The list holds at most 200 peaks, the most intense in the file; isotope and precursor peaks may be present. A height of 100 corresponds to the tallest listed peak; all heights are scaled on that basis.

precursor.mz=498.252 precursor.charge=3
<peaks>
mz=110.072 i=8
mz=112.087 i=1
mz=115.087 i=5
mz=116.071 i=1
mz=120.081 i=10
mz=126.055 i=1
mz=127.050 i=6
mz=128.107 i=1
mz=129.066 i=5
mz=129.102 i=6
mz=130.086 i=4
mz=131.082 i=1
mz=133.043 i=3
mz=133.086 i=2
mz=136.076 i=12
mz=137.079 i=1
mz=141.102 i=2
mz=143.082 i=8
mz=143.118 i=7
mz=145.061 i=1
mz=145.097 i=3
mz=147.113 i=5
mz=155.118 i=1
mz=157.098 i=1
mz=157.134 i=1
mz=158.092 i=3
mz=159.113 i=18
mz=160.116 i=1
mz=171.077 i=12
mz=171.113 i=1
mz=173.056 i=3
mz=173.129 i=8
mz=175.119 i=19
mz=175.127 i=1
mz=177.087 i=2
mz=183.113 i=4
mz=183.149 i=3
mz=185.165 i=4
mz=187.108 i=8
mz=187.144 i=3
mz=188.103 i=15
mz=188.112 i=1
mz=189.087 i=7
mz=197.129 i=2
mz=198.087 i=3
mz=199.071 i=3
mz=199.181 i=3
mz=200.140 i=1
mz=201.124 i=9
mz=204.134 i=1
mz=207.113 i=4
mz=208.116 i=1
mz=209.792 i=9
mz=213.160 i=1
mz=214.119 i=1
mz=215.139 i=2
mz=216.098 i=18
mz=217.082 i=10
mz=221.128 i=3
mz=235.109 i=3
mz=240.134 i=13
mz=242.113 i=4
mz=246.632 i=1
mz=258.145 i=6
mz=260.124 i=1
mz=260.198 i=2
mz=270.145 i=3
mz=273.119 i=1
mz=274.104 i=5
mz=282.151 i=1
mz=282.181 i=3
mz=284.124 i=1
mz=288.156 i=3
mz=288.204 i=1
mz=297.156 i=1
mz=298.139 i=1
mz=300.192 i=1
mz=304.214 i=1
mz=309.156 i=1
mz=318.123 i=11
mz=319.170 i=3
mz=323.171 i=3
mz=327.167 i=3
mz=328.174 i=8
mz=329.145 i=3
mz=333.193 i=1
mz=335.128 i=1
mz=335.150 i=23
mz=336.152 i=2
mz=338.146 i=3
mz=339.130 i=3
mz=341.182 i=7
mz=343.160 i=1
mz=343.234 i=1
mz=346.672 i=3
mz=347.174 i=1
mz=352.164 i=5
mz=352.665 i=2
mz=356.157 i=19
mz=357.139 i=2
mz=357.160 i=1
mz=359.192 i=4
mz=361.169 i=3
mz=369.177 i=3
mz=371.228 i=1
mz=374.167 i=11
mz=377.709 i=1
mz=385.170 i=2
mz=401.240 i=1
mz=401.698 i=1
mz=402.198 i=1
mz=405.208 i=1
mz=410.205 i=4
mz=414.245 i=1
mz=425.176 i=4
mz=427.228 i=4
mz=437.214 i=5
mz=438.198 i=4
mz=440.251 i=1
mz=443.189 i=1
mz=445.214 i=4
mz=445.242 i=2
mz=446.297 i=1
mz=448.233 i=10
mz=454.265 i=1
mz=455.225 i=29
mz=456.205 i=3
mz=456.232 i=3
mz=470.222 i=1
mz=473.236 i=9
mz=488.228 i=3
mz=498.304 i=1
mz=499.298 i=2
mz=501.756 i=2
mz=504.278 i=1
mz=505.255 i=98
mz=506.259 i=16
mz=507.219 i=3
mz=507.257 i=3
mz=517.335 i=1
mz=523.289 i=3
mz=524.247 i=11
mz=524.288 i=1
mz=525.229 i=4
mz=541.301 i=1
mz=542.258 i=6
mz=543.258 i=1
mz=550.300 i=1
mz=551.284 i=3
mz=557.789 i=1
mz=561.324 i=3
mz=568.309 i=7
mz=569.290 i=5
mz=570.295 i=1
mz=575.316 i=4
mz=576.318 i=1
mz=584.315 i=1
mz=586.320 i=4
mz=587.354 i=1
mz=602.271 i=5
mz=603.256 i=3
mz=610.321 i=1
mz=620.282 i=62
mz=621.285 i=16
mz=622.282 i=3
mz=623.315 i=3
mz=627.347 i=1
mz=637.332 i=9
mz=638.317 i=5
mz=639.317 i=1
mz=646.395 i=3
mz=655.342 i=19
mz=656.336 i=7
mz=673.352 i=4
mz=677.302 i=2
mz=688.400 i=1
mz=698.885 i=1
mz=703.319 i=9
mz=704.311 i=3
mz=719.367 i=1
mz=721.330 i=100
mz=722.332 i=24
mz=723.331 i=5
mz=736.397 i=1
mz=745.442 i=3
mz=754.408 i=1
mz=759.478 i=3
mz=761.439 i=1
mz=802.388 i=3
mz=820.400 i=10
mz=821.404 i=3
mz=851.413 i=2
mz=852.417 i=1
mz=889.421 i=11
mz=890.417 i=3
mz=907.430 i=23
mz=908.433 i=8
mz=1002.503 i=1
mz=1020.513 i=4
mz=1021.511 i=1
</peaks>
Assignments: y1 (175.119), y2 (335.150), y3 (448.233), y4 (505.255), y5 (620.282), y6 (721.330), y6^2+ (361.169), y7 (820.400), y8 (907.430), y9 (1020.513), b2 (216.098), b3 (273.119), b4 (374.167), b5 (473.236), b6 (586.320), b7 (673.352), y1-17 (158.092), y2-17 (318.123), y4-17 (488.228), y5-18 (602.271), y5-17 (603.256), y6-18 (703.319), y6-18^2+ (352.164), y7-18 (802.388), y7-18^2+ (401.698), y8-18 (889.421), y8-18^2+ (445.214), y9-18 (1002.503), y9-18^2+ (501.756), y10-18^2+ (551.284), b2-18 (198.087), b2-17 (199.071), b4-18 (356.157), b4-17 (357.139), b5-18 (455.225), b5-17 (456.205), b6-18 (568.309), b6-17 (569.290), b7-18 (655.342), b8-18 (754.408), a2 (188.103), a5 (445.242), internal GI-28 (143.118), internal DG-28 (145.061), internal SV-28 (159.113), internal GI (171.113), internal DG (173.056), internal TV-28 (173.129), internal TV-18 (183.113), internal VI-28 (185.165), internal SV (187.108), internal TD-28 (189.087), internal TV (201.124), internal VI (213.160), internal TD (217.082), internal GTV-18 (240.134), internal TGT-18 (242.113), internal GTV (258.145), internal TGT (260.124), internal SVT-18 (270.145), internal TDG (274.104), internal VIS-18 (282.181), internal SVT (288.156), internal VIS (300.192), internal TGTV (359.192), internal GTVI (371.228), internal TVIS (401.240), Imm-R-17 (112.087), Imm-C(cam) (133.043), internal SV-28 M+1 (160.116), internal SV M+1 (188.112), y2 M+1 (336.152), y6-18^2+ M+1 (352.665), b4-18 M+1 (357.160), y7-18^2+ M+1 (402.198), b5-18 M+1 (456.232), y4 M+1 (506.259), b6-17 M+1 (570.295), y5 M+1 (621.285), y6 M+1 (722.332), y6 M+2 (723.331), y7 M+1 (821.404), y8-18 M+1 (890.417), y8 M+1 (908.433), y9 M+1 (1021.511)
Candidates:
1. NTGTVISVTDGIC(+57.02)R [very strong]
Modifications: carbamidomethylation on C13; Formula: C60H105N19O23S; Calculated monoisotopic mass: 1491.7351 Da; Explained intensity: 71%; Cleavages seen: 12 of 13; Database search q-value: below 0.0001; Order not shown by the fragments: N1-T2

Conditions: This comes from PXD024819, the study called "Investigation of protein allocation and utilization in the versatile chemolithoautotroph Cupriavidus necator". Source species: Cupriavidus necator H16. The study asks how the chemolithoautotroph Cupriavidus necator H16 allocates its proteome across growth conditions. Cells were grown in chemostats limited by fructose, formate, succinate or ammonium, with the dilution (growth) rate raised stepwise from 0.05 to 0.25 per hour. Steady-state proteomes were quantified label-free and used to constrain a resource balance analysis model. For digestion, trypsin was used. Fragmentation was carried out by HCD, with Q Exactive HF as the instrument.